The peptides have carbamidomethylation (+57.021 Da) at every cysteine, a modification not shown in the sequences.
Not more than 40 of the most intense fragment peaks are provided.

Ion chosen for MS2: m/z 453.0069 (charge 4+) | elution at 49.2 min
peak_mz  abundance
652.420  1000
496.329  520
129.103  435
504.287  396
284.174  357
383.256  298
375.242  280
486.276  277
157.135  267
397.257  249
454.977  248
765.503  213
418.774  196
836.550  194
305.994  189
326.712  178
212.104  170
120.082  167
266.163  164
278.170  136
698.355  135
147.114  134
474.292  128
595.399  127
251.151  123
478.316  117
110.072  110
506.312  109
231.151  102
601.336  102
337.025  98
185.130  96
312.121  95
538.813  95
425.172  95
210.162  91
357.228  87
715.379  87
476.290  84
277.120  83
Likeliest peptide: KVFEPNEEALGVVLHK
Posterior probability: 99%
Modified residues: none
Cleavages seen: 12 of 15
Source protein: Mitochondrial import inner membrane translocase subunit TIM44 (TIMM44, O43615)
Location: 222-237
Neutral mass: 1807.998 Da
Order not fixed by the main ion series: K1-F3
What each peak is: H immonium (110.072), F immonium (120.082), y1-H2O (129.103), y1 (147.114), internal AL-CO (157.135), internal AL (185.130), b2-H2O (210.162), internal PN (212.104), internal LH (251.151), y2-H2O (266.163), internal FE (277.120), y2 (284.174), y6^2 (326.712), b3-H2O (357.228), b3 (375.242), y7^2 (383.256), y3 (397.257), y8^2 (418.774), y9-H2O^2 (474.292), a4 (476.290), y4-H2O (478.316), b4-H2O (486.276), y4 (496.329), b4 (504.287), y10-H2O^2 (538.813), y5 (595.399), b5 (601.336), y6 (652.420), b6-NH3 (698.355), b6 (715.379), y7 (765.503), y8 (836.550)

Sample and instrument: Organism: Homo sapiens. The peptide ions were fragmented by HCD.